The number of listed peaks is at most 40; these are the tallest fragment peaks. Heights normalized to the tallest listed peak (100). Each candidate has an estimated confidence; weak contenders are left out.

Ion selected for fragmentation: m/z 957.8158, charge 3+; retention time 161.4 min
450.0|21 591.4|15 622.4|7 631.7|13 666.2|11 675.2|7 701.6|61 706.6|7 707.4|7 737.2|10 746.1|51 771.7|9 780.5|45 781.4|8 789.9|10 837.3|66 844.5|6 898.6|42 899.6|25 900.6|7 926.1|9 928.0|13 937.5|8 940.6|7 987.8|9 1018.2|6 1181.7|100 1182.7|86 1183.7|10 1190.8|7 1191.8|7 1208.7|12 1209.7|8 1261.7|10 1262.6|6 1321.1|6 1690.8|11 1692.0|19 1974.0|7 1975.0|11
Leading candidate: (+229.16)-ESGSGPSTDTLSAASLPWPPGSSQLGR [60%]; or something else [40%]
Neutral mass: 2870.426 Da
Assigned peaks:
m/z 898.6: y_9
m/z 450.0: y_9(2+)
m/z 1181.7: y_11
m/z 591.4: y_11(2+)
m/z 1261.7: b_11
m/z 631.7: b_11(2+)
m/z 746.1: b_14(2+)
m/z 1690.8: b_16
m/z 1974.0: b_18
m/z 987.8: b_18(2+)
m/z 1321.1: b_25(2+)
m/z 701.6: b_13-H2O(2+)
m/z 737.2: b_14-H2O(2+)
m/z 780.5: b_15-H2O(2+)
m/z 837.3: b_16-H2O(2+)
m/z 899.6: y_9 M+1
m/z 1182.7: y_11 M+1
m/z 1262.6: b_11 M+1

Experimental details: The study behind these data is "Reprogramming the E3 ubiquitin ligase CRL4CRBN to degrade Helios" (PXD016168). Sample origin: Homo sapiens. Sample conditions: run type: fraction series; strain: Jurkat; material: cells; health: T-cell acute lymphoblastic leukemia cell line; time: 4 hours; tmt channels: vehicle (DMSO) x3, ALV1 1 µM, ALV2 1 µM; fraction: 12. Enzyme: trypsin. Instrument used: Orbitrap Fusion Lumos. Fragmentation used: CID. Fragment tolerance: 0.5 m/z.